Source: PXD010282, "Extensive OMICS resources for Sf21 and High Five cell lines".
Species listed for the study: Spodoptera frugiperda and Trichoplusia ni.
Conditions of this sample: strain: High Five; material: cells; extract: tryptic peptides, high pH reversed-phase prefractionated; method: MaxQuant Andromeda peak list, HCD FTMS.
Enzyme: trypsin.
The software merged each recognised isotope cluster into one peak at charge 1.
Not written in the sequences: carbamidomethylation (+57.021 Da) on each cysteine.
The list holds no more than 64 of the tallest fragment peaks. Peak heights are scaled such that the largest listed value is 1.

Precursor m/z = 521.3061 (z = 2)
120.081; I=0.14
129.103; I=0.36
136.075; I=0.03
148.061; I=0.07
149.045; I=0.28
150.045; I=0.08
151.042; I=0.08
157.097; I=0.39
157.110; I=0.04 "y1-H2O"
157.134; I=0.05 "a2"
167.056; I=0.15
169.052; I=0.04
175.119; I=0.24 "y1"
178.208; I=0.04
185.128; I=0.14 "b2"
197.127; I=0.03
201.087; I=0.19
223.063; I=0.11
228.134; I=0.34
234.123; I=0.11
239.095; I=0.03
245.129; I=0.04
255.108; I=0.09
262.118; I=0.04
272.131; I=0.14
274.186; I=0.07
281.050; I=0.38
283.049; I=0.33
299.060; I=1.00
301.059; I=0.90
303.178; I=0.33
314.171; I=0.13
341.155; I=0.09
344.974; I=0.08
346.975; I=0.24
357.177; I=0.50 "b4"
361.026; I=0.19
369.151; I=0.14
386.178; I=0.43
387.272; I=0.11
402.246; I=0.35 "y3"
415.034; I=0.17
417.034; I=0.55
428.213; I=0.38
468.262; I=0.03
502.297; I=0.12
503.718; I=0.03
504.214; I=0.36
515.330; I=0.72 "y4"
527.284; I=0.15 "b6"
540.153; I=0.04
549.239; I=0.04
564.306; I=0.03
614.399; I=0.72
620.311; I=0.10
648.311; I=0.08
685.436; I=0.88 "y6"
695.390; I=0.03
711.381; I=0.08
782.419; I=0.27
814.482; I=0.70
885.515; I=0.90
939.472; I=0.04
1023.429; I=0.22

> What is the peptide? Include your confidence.
ALGDGLLNLR
How sure: highly likely

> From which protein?
SFRICE_031245 (SFRICE_031245, A0A2H1W1A6, Spodoptera frugiperda), residues 401 to 410 (shared; other genes: 1).